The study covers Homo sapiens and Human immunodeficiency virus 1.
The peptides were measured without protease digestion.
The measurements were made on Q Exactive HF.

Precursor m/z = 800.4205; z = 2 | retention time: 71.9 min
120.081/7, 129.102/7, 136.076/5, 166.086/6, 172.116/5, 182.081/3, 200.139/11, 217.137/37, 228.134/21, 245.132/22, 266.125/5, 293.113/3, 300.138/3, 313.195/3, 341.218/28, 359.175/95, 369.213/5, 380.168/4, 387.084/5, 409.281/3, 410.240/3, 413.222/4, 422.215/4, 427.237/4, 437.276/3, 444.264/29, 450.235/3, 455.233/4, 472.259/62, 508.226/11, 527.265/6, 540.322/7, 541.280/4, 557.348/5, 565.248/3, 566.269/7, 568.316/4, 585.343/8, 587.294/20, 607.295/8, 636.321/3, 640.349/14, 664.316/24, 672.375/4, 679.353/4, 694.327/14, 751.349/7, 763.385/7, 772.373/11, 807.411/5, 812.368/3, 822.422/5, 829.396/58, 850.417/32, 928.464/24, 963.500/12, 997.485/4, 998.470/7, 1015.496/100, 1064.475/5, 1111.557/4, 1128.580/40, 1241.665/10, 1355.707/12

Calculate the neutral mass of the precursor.
A neutral mass of 1598.826 Da follows from (m/z − 1.00728) × 2.

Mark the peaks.
166.086: y_1+ +F, 450.235: y_4+ +QGV, 587.294: y_5+ +H, 772.373: y_7+ +GQ, 829.396: y_8+ +G, 928.464: y_9+ +V, 1015.496: y_10+ +S, 1128.580: y_11+ +I, 1241.665: y_12+ +L, 1355.707: y_13+ +N, 245.132: b_2+ +MI, 359.175: b_3+ +N, 472.259: b_4+ +L, 585.343: b_5+ +I, 672.375: b_6+ +S, 812.368: y_8-NH3+, 997.485: y_10-H2O+, 998.470: y_10-NH3+, 1111.557: y_11-NH3+, 455.233: b_4-NH3+, 568.316: b_5-NH3+, 217.137: a_2+, 444.264: a_4+, 557.348: a_5+, 200.139: internal-IN-CO, 228.134: internal-IN, 266.125: internal-QH, 341.218: internal-INL, 380.168: internal-GGQH, 422.215: internal-HQGV, 120.081: F immonium

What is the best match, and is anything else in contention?
MINLISVGGQHQGVF
Certainty: very strong, 99%